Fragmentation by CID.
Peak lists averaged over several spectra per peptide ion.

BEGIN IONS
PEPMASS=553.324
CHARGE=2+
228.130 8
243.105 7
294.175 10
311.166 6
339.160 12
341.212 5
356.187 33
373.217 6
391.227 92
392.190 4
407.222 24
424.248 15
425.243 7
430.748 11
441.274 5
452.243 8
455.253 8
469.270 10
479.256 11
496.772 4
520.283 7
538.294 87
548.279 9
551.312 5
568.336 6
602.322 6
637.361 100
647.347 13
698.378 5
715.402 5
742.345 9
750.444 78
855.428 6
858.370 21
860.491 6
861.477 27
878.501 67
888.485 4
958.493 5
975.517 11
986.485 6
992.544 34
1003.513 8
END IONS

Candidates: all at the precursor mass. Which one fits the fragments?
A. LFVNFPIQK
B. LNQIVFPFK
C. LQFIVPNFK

Best fit: B
The b and y ion matches total 2 for A, 13 for B and 3 for C.

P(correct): 99%
Fragment ions: [(228.13, "b2"), (243.11, "internal NQ"), (294.18, "y2"), (339.16, "b3-NH3"), (341.21, "internal QIV"), (356.19, "b3"), (373.22, "y3-H2O"), (391.23, "y3"), (392.19, "internal FPF"), (441.27, "a4"), (452.24, "b4-NH3"), (455.25, "internal NQIV"), (469.27, "b4"), (496.77, "y8^2"), (520.28, "y4-H2O"), (538.29, "y4"), (551.31, "b5-NH3"), (568.34, "b5"), (637.36, "y5"), (698.38, "b6-NH3"), (715.40, "b6"), (750.44, "y6"), (861.48, "y7-NH3"), (878.50, "y7"), (975.52, "y8-NH3"), (992.54, "y8")]